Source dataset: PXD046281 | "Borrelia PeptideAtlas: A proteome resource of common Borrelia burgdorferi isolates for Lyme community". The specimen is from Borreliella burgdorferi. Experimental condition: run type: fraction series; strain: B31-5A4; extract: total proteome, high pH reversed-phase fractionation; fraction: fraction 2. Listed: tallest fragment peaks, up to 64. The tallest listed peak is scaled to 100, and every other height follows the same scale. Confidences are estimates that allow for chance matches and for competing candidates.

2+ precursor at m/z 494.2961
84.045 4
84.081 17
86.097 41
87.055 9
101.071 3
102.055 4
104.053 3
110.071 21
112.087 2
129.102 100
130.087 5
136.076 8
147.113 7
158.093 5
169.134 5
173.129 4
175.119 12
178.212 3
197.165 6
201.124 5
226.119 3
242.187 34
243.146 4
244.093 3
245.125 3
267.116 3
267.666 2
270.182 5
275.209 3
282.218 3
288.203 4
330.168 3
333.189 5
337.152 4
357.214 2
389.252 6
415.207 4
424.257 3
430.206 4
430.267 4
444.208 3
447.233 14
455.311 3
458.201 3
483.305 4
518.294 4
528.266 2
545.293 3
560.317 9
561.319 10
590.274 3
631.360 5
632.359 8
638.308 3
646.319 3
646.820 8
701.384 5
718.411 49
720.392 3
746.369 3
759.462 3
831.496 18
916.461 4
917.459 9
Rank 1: LKN(deam)LETIR - 99%
Modified residues: deamidation on N3 | Formula: C43H78N12O14 | Precursor mass error: +1.6 ppm | Explained intensity: 25% | Cleavages seen: 6 of 7 | Measured neutral mass: 986.578 Da | Stretches of unproven order: L1-K2
Peak assignments:
84.05 → Imm-E-H2O
84.08 → Imm-K-NH3
86.10 → Imm-L/I
102.06 → Imm-E
112.09 → Imm-R-NH3
158.09 → y1-NH3
175.12 → y1
242.19 → b2
288.20 → y2
357.21 → b3
389.25 → y3
518.29 → y4